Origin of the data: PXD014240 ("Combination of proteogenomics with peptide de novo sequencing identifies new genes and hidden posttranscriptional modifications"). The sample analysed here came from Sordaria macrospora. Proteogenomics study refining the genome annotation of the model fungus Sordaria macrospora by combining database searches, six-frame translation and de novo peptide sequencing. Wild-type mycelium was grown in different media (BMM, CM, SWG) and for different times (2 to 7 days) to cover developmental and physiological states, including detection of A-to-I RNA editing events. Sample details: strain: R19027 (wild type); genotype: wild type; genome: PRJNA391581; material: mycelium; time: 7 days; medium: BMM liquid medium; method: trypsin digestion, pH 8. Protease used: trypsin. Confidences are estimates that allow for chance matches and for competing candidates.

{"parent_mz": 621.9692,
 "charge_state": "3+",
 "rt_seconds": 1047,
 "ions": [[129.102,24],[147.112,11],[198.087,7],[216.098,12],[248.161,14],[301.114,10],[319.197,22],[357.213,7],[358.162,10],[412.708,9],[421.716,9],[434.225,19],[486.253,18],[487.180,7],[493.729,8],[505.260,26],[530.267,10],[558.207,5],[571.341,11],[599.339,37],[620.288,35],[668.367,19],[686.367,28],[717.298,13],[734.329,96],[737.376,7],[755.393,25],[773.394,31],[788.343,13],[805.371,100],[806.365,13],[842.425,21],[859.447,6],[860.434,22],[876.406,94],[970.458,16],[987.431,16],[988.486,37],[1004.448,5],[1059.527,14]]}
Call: KIDELSSSQAANDADATK
Probability correct: 99%
Runners-up: none
PTMs: none; Formula: C75H126N22O33; Calculated monoisotopic mass: 1862.8858 Da; Precursor error: +0.0 ppm; Cleavages seen: 15 of 17; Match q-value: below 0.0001
Fragment ions:
129.102,y1-H2O
147.112,y1
198.087,internal SQ-H2O
216.098,internal SQ
248.161,y2
301.114,internal AND
319.197,y3
357.213,b3
358.162,internal IDE
421.716,b8-H2O++
434.225,y4
486.253,b4
493.729,y10-H2O++
505.260,y5
530.267,b10++
571.341,a5
599.339,b5
620.288,y6
668.367,b6-H2O
686.367,b6
717.298,y7-NH3
734.329,y7
755.393,b7-H2O
773.394,b7
788.343,y8-NH3
805.371,y8
842.425,b8-H2O
860.434,b8
876.406,y9
987.431,y10-NH3
988.486,b9
1004.448,y10
1059.527,b10